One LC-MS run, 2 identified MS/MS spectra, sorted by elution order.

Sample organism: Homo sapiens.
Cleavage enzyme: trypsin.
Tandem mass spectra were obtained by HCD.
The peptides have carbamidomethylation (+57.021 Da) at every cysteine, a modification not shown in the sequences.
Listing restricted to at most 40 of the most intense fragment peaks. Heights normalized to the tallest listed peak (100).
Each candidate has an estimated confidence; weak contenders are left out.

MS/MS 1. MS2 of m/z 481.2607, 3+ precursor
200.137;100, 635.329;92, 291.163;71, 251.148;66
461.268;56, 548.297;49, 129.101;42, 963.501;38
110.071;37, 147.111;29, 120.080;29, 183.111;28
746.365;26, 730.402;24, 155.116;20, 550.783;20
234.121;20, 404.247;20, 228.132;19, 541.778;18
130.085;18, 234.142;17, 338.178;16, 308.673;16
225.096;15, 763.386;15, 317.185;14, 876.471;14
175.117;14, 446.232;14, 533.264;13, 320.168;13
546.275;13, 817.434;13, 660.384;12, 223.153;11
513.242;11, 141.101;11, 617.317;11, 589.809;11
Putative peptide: NLLHSLQSSGIGSK as its M+1 isotope (fairly high)
Backbone bonds with an ion: 12 of 13 | Order taken from the database: N1-L2
Peak labels: {"H immonium": 110.071, "y1-H2O": 129.101, "y1-NH3": 130.085, "y1": 147.111, "a2": 200.137, "internal LH-CO": 223.153, "internal HS": 225.096, "b2": 228.132, "y2": 234.142, "internal LH": 251.148, "y3": 291.163, "internal LHS-H2O": 320.168, "internal LHS": 338.178, "y4": 404.247, "y5": 461.268, "y11-H2O++": 541.778, "y6": 548.297, "y11++": 550.783, "y7-H2O": 617.317, "y7": 635.329, "y8-NH3": 746.365, "y8": 763.386, "y9": 876.471, "y10": 963.501}

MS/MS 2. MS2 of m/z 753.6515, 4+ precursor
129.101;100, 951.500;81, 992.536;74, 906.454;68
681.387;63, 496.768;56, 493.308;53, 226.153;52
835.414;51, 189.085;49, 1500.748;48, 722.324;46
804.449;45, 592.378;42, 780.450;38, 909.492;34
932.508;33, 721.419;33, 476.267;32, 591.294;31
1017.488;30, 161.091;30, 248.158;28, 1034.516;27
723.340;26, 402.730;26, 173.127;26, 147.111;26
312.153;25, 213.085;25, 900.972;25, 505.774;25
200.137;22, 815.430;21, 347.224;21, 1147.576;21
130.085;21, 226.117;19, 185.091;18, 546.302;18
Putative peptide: TSPKPAVVETVTTAKPQQIQALMDEVTK as its M+1 isotope (fairly high)
Backbone bonds with an ion: 19 of 27 | Order taken from the database: T1-S2, P3-V7, T13-K15
Peak labels: {"y1-H2O": 129.101, "y1-NH3": 130.085, "y1": 147.111, "a2": 161.091, "internal SP": 185.091, "b2": 189.085, "internal AK": 200.137, "internal PQ": 226.117, "internal PK": 226.153, "y2": 248.158, "y3": 347.224, "y4": 476.267, "internal PKPAV": 493.308, "b10-H2O++": 496.768, "b10++": 505.774, "b11-H2O++": 546.302, "y5": 591.294, "internal PKPAVV": 592.378, "b7": 681.387, "y6": 722.324, "b8": 780.450, "b16++": 804.449, "y7": 835.414, "y16++": 900.972, "y8": 906.454, "b9": 909.492, "b18++": 932.508, "y17++": 951.500, "b10-H2O": 992.536, "y9-NH3": 1017.488, "y9": 1034.516, "y10": 1147.576, "y13": 1500.748}